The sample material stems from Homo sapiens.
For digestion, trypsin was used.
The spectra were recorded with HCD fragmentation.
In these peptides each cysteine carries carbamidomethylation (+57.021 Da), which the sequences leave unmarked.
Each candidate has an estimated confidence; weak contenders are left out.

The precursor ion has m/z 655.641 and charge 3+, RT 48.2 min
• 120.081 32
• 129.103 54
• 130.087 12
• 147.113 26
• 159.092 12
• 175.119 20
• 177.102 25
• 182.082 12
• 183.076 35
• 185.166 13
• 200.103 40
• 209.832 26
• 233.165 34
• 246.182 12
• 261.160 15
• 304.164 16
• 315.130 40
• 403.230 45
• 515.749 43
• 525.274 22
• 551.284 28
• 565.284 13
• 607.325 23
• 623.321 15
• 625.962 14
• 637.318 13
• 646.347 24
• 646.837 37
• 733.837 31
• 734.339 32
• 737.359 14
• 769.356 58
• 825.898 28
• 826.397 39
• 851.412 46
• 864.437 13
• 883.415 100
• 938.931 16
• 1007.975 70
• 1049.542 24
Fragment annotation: 147.113 y1; 246.182 y2; 733.837 y12^2; 769.356 y13^2; 825.898 y14^2; 883.415 y15^2; 200.103 b2; 315.130 b3; 129.103 y1-18; 130.087 y1-17; 737.359 y13-64^2; 851.412 y15-64^2; 938.931 y16-17^2; 183.076 b2-17; 159.092 imm. W; 734.339 y12^2 13C; 826.397 y14^2 13C
Rank 1: AQDLASNQSERDM[Oxidation]AWVK
Reliability: 90%
Runners-up: none
Modifications: oxidation on M13 | Chemical formula: C81H129N25O30S | Calculated monoisotopic mass: 1963.9058 Da | Intensity explained: 51% | Bond coverage: 6 of 16 | Measured neutral mass: 1963.901 Da | Order not fixed by the main ion series: A1-Q2, S6-W15